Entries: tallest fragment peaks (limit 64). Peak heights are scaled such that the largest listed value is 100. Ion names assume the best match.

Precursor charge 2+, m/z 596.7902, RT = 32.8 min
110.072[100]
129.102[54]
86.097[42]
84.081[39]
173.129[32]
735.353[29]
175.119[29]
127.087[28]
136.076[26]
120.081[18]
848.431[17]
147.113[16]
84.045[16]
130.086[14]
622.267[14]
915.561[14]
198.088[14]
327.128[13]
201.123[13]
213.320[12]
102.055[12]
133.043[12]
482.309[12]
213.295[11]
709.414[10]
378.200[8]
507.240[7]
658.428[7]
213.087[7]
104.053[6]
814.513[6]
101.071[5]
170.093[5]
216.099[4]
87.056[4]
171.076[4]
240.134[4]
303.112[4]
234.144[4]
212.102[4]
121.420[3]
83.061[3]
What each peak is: imm. E-H2O at 84.045, imm. K-NH3 at 84.081, imm. L/I at 86.097, a2 at 87.056, imm. E at 102.055, y1-H2O at 129.102, y1-NH3 at 130.086, y1 at 147.113, b3-H2O at 198.088, b3 at 216.099, y2 at 234.144, b4-H2O at 327.128, y4 at 378.200, y5 at 507.240, y6 at 622.267, y7 at 735.353, y8 at 848.431
Putative peptide: GGTEILDESGSK
How sure: 0.99
Also possible: -
Precursor error: +3.3 ppm | Share of listed intensity explained: 45% | Cleavages seen: 8 of 11 | From protein: Aminomethyltransferase (DPMN_118323, A0A9D4JLT0) | Residues: 329-340 | Species: Dreissena polymorpha | Observed mass: 1191.566 Da | Order taken from the database: G1-T3, S9-G10

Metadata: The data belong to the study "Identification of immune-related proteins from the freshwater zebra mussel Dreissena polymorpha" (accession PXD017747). The specimen is from Dreissena polymorpha. Proteolysis was carried out with trypsin. The peptides were measured on Q Exactive HF.